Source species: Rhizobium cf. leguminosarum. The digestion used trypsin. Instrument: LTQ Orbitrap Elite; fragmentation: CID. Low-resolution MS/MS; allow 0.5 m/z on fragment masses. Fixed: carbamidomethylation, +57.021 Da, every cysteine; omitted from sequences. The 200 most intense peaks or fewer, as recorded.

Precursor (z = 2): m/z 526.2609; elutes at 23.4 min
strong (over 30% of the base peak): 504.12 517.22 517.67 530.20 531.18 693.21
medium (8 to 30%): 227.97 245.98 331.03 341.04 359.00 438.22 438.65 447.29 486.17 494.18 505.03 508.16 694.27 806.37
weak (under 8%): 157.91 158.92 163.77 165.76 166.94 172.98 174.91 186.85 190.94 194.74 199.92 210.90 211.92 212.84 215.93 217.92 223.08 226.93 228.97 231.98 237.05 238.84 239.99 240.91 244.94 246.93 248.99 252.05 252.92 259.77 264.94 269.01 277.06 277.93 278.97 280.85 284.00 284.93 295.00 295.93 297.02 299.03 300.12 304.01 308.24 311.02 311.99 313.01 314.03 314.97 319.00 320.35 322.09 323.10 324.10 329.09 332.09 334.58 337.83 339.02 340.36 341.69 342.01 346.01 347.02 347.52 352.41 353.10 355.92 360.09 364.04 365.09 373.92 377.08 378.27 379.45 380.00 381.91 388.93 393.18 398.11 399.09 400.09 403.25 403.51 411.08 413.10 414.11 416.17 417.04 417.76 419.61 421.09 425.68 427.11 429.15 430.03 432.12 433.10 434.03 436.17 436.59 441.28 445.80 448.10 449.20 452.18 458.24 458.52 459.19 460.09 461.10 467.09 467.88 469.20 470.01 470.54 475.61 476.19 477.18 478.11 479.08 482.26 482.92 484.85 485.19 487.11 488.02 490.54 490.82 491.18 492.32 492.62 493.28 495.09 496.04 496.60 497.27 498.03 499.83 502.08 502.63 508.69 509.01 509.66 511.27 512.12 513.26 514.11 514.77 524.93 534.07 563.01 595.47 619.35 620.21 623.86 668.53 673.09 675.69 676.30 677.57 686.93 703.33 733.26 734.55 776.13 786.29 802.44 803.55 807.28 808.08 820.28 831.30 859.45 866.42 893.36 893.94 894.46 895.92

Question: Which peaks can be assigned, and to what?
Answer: 227.97 -> b3-H2O, 245.98 -> b3, 319.00 -> y3, 331.03 -> a4, 341.04 -> b4-H2O, 359.00 -> b4, 360.09 -> b4 13C, 433.10 -> y4, 438.22 -> y8-H2O^2, 447.29 -> y8^2, 494.18 -> a5, 504.12 -> b5-H2O, 505.03 -> b5-H2O 13C, 517.22 -> precursor-H2O^2, 530.20 -> y5, 531.18 -> y5 13C, 693.21 -> y6, 694.27 -> y6 13C, 806.37 -> y7, 807.28 -> y7 13C, 893.36 -> y8

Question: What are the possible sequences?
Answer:
1) TGSLYPNSGR [0.99]

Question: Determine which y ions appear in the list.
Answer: y3, y4, y5, y6, y7 and y8.